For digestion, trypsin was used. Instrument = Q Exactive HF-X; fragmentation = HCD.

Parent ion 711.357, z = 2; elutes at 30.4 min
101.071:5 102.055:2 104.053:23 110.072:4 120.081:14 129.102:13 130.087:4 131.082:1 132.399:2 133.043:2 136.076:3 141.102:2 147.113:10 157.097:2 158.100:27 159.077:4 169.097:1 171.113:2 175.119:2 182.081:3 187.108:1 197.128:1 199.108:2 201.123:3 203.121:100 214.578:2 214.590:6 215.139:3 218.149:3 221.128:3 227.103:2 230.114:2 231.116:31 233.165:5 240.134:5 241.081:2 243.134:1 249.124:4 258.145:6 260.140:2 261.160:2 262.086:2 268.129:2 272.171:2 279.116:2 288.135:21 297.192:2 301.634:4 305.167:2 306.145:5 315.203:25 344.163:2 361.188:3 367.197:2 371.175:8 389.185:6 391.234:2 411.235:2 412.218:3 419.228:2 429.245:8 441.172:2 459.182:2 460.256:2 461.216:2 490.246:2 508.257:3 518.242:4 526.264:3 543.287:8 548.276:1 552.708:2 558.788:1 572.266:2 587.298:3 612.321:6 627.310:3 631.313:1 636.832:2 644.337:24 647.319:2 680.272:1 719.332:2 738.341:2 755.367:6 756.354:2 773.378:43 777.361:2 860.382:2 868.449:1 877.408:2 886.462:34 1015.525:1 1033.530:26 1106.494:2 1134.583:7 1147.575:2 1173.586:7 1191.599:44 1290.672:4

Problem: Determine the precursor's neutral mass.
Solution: 1420.699 Da, i.e. (m/z − 1.00728) × 2.

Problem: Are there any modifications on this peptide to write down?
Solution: No, none to report.

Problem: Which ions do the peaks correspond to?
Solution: y1 +K 147.113; y2 +A 218.149; y3 +P 315.203; y4 +N 429.245; y5 +N 543.287; y6 +T 644.337; y7 +E 773.378; y8 +I 886.462; y9 +F 1033.530; y10 +T 1134.583; y11 +G 1191.599; y12 +V 1290.672; b2 +MV 231.116; b3 +G 288.135; b4 +T 389.185; y1-H2O 129.102; y1-NH3 130.087; y2-NH3 201.123; y3-H2O 297.192; y4-H2O 411.235; y4-NH3 412.218; y5-NH3 526.264; y6-NH3 627.310; y7-H2O 755.367; y7-NH3 756.354; y8-H2O 868.449; y9-H2O 1015.525; y10-H2O²⁺ 558.788; y11-H2O 1173.586; y11-H2O²⁺ 587.298; y12-H2O²⁺ 636.832; b4-H2O 371.175; b5-H2O 518.242; a2 203.121; a3 260.140; a4 361.188; internal GT-CO 131.082; internal PA-CO 141.102; internal VG 157.097; internal GT 159.077; internal PA 169.097; internal IE-CO 215.139; internal TF-CO 221.128; internal FI-CO 233.165; internal VGT-H2O 240.134; internal IE 243.134; internal TF 249.124; internal VGT 258.145; internal FI 261.160; internal GTF 306.145; internal GTFI 419.228; internal ETNN 459.182; imm E 102.055; imm M 104.053; imm F 120.081

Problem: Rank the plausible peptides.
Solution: MVGTFIETNNPAK [0.99]

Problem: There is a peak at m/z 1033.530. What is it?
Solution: The signal at m/z 1033.530 corresponds to y9, namely the last 9 residues (FIETNNPAK), charge 1+.